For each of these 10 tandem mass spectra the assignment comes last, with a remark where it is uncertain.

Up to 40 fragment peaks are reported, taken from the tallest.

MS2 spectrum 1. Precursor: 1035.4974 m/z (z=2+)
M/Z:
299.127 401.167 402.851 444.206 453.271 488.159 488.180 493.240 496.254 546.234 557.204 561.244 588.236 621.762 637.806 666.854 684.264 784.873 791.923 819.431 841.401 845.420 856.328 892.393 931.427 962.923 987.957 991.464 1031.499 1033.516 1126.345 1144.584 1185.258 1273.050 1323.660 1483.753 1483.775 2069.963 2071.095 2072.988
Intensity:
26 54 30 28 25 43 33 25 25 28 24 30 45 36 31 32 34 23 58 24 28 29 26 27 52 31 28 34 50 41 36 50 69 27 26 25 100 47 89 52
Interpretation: DADGEVPLEIPDNQLSTEK [90%]
Fragment annotation:
819.431  y7
1031.499  y9
1144.584  y10
1483.753  y13
791.923  y14 2+
488.159  b5

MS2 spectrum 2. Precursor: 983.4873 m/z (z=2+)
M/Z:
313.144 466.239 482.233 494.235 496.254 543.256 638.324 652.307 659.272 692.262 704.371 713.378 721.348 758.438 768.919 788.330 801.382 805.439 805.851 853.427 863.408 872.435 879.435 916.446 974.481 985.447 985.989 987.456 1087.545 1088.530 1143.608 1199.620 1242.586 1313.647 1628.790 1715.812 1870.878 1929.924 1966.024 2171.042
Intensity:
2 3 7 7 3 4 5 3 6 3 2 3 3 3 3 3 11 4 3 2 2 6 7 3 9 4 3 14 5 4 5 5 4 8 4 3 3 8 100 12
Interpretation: QSMLDTFQQEQWAVVR [60%]
Fragment annotation:
758.438  y6
1143.608  y9
659.272  b6-NH3
974.481  parent-H2O 2+

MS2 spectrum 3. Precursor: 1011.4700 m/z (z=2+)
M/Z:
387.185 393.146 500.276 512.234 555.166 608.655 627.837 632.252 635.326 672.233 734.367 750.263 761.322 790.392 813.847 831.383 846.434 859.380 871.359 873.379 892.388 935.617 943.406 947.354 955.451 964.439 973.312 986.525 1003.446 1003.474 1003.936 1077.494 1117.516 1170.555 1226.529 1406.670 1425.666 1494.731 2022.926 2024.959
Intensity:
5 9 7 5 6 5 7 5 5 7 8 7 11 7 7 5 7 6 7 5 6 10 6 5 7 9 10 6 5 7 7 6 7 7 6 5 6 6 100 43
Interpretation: SPENTSSSVAVDNFPEVDK [60%]
Fragment annotation:
734.367  y6
1406.670  y13
831.383  y7-NH3
943.406  b10-NH3

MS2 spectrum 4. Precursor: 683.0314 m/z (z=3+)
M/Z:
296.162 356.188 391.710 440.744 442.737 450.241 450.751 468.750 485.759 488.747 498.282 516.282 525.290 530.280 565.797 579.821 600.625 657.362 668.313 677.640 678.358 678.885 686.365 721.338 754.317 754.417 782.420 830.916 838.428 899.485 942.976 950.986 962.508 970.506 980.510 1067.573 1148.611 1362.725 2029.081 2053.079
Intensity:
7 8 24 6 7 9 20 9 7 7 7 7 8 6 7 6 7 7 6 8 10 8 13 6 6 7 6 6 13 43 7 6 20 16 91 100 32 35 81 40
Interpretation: KREEAAPPTPAPDDLAQLK [90%]
Fragment annotation:
899.485  y8
450.241  y8 2+
970.506  y9
485.759  y9 2+
1067.573  y10
1362.725  y13
782.420  b7
391.710  b7 2+
980.510  b9
1148.611  b11
950.986  b18 2+
525.290  y10-H2O 2+
962.508  b9-H2O
530.280  b10-H2O 2+
565.797  b11-H2O 2+
754.417  a7
296.162  internal-PPT

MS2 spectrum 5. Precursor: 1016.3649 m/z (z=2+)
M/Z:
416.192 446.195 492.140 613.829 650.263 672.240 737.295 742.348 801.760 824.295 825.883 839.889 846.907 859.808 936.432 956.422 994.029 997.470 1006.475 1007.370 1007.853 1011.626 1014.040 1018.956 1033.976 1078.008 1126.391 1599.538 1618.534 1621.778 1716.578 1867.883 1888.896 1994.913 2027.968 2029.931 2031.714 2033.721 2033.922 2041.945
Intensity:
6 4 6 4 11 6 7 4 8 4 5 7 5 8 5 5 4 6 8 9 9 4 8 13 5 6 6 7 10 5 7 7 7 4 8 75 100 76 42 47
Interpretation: EWVC[Carbamidomethyl]DTDNDC[Carbamidomethyl]SDGSDEK [90%]
Fragment annotation:
650.263  y6
737.295  y7
1126.391  y10
1716.578  y15
1599.538  y14-H2O
672.240  b5-H2O
1007.370  parent-H2O 2+
1007.853  parent-NH3 2+
2031.714  parent

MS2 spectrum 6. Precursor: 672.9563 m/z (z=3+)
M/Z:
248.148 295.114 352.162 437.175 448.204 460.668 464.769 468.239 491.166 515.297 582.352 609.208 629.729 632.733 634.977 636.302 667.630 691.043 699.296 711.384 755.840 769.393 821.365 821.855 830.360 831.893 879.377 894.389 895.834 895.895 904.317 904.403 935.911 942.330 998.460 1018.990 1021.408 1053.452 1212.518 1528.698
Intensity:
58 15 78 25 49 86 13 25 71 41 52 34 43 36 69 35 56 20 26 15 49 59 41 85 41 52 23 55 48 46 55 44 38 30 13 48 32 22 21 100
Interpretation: DNQMC[Carbamidomethyl]RDVC[Carbamidomethyl]EQIFSSK [90%]
Fragment annotation:
468.239  y4
998.460  y8
1528.698  y12
830.360  y13 2+
894.389  y14 2+
460.668  b7 2+
755.840  y12-H2O 2+
821.365  y13-H2O 2+
821.855  y13-NH3 2+

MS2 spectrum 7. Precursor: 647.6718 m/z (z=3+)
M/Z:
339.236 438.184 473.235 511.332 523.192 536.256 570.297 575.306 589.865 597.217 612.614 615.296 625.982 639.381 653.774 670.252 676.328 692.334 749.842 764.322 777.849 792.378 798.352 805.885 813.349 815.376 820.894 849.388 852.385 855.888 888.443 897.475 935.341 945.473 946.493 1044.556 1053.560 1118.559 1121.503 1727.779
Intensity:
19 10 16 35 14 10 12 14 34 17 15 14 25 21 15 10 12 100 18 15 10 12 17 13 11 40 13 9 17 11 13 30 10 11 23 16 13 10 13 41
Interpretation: RQLLQEEVGPVGVETMR [90%]
Fragment annotation:
536.256  y4
692.334  y6
888.443  y8
945.473  y9
473.235  y9 2+
1044.556  y10
511.332  b4
639.381  b5
897.475  b7
1053.560  b9

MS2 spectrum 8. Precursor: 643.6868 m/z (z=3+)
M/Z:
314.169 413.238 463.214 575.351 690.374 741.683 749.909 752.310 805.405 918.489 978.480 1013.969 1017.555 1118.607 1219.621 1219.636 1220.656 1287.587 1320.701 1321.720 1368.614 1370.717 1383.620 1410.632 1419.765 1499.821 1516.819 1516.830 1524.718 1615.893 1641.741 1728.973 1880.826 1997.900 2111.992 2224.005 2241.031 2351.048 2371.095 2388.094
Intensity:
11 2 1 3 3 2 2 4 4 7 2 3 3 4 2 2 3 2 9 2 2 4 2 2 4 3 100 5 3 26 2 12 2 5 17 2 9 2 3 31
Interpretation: AEIVPVTTTVLDDKGDKK [99%]
Fragment annotation:
575.351  y5
690.374  y6
805.405  y7
918.489  y8
1017.555  y9
1118.607  y10
1320.701  y12
1419.765  y13
1516.819  y14
1615.893  y15
1728.973  y16
314.169  b3
413.238  b4
749.909  y14-H2O 2+

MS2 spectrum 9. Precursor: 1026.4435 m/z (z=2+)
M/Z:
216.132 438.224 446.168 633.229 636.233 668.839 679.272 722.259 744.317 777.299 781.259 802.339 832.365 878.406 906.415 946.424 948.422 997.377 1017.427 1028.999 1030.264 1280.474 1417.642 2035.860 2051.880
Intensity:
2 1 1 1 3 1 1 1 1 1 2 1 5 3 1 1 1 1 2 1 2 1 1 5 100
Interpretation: SKSEC[Carbamidomethyl]SNIAENPVC[Carbamidomethyl]ADDR [90%]
Fragment annotation:
636.233  y5
832.365  y7
216.132  b2
679.272  b6
906.415  b8
802.339  y14-NH3 2+
878.406  a8
1017.427  parent-H2O 2+
2051.880  parent

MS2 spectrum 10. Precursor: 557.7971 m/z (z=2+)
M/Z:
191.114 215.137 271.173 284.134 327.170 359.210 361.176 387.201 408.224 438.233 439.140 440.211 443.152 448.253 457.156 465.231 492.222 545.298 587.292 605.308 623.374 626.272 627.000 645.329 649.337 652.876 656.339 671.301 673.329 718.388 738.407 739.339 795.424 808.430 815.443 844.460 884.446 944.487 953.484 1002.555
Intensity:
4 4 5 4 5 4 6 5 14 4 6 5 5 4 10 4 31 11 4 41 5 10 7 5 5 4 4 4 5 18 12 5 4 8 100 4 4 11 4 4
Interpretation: GIEPLIMEGR [99%]
Fragment annotation:
492.222  y4
605.308  y5
718.388  y6
815.443  y7
408.224  y7 2+
944.487  y8
623.374  b6
587.292  y5-H2O

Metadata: Derived from Mus musculus. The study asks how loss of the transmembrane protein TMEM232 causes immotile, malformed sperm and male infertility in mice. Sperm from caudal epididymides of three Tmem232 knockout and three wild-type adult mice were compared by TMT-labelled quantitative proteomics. The enzyme used for digestion was trypsin. Spectra from timsTOF Pro. Multiply charged fragments may be listed at their singly charged m/z, since the data were charge-deconvoluted.